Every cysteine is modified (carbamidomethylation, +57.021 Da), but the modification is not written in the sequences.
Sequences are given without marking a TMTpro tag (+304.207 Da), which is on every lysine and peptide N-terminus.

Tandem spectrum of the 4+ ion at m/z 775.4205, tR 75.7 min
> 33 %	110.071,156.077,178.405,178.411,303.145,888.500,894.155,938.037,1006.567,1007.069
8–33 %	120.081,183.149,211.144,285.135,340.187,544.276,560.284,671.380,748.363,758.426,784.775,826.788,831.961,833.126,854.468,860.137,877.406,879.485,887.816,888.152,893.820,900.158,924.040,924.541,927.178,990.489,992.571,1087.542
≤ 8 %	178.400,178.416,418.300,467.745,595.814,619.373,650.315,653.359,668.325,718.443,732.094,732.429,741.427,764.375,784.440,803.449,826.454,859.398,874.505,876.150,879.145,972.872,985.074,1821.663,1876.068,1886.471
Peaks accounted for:
m/z 156.077: y1+
m/z 303.145: y2+
m/z 748.363: y7+
m/z 877.406: y8+
m/z 990.489: y9+
m/z 1087.542: y10+
m/z 544.276: y10++
m/z 418.300: b1+
m/z 619.373: b3+
m/z 718.443: b4+
m/z 653.359: b9++
m/z 758.426: b11++
m/z 831.961: b12++
m/z 888.500: b13++
m/z 938.037: b14++
m/z 1006.567: b15++
m/z 671.380: b15+++
m/z 741.427: b17+++
m/z 784.440: b18+++
m/z 803.449: b19+++
m/z 285.135: y2-H2O+
m/z 859.398: y8-H2O+
m/z 183.149: int(PL-CO)
m/z 211.144: int(PL)
m/z 340.187: int(PIE)
m/z 110.071: imm. H
m/z 120.081: imm. F
m/z 784.775: b18+++ 13C
m/z 1007.069: b15++ 13C
ID: LNSVQSSERPLFLVHPIEGSTTVFH
Confidence in the match: 99%
PTMs: only the fixed ones | Calculated mass: 3097.6521 Da | Precursor mass error: +0.2 ppm | Explained intensity: 60% | Bonds covered: 15 of 24 | Source protein: Fatty acid synthase (FASN, P49327) | Residues: 2234-2258 | Peptide ends: one end was not made by the enzyme | Residues whose order the peaks leave open: N2-S3, Q5-R9, P10-L11, S20-V23

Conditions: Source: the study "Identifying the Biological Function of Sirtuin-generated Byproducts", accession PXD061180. Organism of origin: Homo sapiens. The sample: strain: HCT116; material: cell lysate; extract: soluble fraction after 48-58 °C heat gradient; multiplexed treatments: water control, O-acetyl-ADP-ribose, ADP-ribose, nicotinamide, NAD, AMP (1 mM each). Proteolytic enzyme: trypsin. Spectra were recorded on Orbitrap Fusion Lumos using HCD fragmentation.